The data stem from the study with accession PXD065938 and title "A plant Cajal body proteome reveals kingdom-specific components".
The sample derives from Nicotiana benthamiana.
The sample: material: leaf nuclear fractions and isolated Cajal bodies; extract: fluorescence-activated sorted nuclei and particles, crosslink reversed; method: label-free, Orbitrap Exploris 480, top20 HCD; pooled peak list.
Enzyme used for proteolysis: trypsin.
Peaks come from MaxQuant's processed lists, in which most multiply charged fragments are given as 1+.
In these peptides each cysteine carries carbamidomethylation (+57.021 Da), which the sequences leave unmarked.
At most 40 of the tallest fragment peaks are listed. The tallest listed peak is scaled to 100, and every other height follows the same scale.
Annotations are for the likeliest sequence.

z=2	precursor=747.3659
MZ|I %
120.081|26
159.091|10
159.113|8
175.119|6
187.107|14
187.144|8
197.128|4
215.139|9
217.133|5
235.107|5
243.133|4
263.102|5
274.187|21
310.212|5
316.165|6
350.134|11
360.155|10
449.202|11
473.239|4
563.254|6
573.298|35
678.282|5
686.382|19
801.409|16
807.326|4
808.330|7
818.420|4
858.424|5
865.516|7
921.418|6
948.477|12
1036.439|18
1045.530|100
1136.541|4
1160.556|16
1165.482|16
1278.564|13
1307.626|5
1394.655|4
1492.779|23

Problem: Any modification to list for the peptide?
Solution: No modifications to list.

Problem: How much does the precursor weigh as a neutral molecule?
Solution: Take the m/z, subtract 1.00728, multiply what remains by 2, and you get 1492.717 Da.

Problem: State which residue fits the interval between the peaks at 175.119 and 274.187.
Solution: The spacing comes out at 99.068. That corresponds to valine (V), residue mass 99.068.

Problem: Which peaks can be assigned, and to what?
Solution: imm F 120.081, a2 159.113, y1 175.119, b2 187.107, internal SF 235.107, internal FD 263.102, y2 274.187, b3-18 316.165, internal SFD 350.134, internal FDP 360.155, b4 449.202, internal PFDL 473.239, y5 573.298, y6 686.382, y7 801.409, y8 948.477, y9 1045.530, y10 1160.556, y11 1307.626, y12 1394.655

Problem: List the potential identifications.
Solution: {"VSFDPFDLPSDVR": "high"}

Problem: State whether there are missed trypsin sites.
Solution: The peptide contains none.

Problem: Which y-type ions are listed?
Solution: y1, y2, y5, y6, y7, y8, y9, y10, y11 and y12.

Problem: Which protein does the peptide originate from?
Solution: Mediator of RNA polymerase II transcription subunit 16-like (LOC104246402, A0A1U7YNV8, Nicotiana sylvestris), residues 587 to 599; number of other genes with the same peptide: 2.